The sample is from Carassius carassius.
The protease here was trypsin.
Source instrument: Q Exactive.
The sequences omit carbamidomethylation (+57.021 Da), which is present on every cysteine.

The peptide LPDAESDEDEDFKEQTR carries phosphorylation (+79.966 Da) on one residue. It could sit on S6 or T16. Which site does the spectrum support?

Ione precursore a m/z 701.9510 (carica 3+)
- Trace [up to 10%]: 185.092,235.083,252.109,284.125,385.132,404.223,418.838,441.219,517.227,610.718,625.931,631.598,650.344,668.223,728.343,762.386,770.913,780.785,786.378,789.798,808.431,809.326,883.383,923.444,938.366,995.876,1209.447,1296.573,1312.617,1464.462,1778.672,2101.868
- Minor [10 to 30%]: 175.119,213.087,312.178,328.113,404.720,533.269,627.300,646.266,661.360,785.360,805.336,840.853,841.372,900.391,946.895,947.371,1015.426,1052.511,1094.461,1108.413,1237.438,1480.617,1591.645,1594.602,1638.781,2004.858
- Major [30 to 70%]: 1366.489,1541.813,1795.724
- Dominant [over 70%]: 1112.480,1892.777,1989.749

There is a fit between y6 2+ at 404.720, y4 at 533.269 and y5 at 661.360 and S6, and none between y6 2+ at 404.720, y4 at 533.269 and y5 at 661.360 and T16. The site turns out to be S6: LPDAES[Phospho]DEDEDFKEQTR.

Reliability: 99%
Assignments: y16-H3PO4 at 1892.78; y15-H3PO4 at 1795.72; y12-H3PO4 at 1480.62; y4 at 533.27; y6 2+ at 404.72; y14-H3PO4 2+ at 840.85; y15 2+ at 947.37; y5 at 661.36; y8 at 1052.51; y16-H3PO4 2+ at 946.90; y1 at 175.12; y13-H3PO4 2+ at 805.34; y14 at 1778.67; y3 at 404.22; y6 at 808.43; y10 at 1296.57; y12 2+ at 789.80; y7 at 923.44; y12-H2O 2+ at 780.79; internal PDA at 284.13; y15-H2O 2+ at 938.37; y16 2+ at 995.88